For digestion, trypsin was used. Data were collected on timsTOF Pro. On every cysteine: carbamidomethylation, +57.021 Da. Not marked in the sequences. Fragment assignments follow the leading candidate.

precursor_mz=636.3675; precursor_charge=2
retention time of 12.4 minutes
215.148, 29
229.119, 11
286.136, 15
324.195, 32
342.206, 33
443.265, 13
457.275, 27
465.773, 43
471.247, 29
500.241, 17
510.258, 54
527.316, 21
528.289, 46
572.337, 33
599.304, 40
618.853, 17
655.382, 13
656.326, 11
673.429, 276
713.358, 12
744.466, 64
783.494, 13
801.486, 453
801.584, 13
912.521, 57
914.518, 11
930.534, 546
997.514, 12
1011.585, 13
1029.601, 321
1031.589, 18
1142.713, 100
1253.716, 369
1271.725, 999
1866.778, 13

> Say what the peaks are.
int. VE 229.119
b3-H2O 324.195
b3 342.206
y9²⁺ 465.773
b4 471.247
b5-H2O 510.258
b6 599.304
y6 673.429
y7 744.466
y8 801.486
y9-H2O 912.521
y9 930.534
b10 997.514
y10-H2O 1011.585
y10 1029.601
prec 1271.725

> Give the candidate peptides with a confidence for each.
1) ELVEGAPSTLKK, 99%

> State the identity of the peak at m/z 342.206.
The peak at m/z 342.206 comes from b3, that is, the first 3 residues (ELV), charge 1+.